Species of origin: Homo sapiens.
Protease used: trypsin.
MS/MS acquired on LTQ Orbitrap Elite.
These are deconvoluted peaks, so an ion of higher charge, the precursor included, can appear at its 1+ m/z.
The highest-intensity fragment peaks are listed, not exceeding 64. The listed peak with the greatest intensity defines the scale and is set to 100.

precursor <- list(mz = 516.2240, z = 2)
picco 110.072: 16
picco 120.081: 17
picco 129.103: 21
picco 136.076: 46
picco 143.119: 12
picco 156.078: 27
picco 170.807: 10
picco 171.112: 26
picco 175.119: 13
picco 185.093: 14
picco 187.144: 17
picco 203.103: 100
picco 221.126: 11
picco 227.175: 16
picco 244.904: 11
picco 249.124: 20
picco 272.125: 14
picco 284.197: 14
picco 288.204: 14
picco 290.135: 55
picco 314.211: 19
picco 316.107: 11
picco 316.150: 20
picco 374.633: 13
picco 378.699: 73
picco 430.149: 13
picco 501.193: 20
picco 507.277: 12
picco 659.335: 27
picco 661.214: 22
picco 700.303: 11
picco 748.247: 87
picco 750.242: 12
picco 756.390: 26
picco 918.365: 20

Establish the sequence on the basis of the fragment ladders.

The precursor appears at m/z 516.2240 with charge 2+; its neutral mass is 1030.433 Da.

Take water plus a proton (19.018) as the start and read the y series from the C-terminus:
y1 156.078: +137.060 = H
y2 316.107: +160.029 = C(+57.02)
y3 430.149: +114.042 = N
y4 501.193: +71.044 = A
y5 661.214: +160.021 = C(+57.02)
y6 748.247: +87.033 = S
y8 918.365: +170.118 = tentatively A + V, or G + L/I, order unknown
The whole peptide (MH+) lies 113.08 above the last y ion, matching L/I

Series: b; read from: N-terminus; start: a proton (1.007):
b2 171.112: +170.105 = tentatively A + V, or G + L/I, order unknown
b3 284.197: +113.085 = L/I

Between the cleavages of b 171.112 and y 918.365, by the precursor mass: 57.03 = G

The match is LGLSC[Carbamidomethyl]ANC[Carbamidomethyl]H (calculated mass 1030.432 Da). Note that the steps do not separate L from I.

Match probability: 99%
Peak annotations: imm H (110.072), a2 (143.119), y1 (156.078), b2 (171.112), b3 (284.197), y2 (316.107), y6++ (374.633), y3 (430.149), y4 (501.193), y5 (661.214), y6 (748.247), y8 (918.365)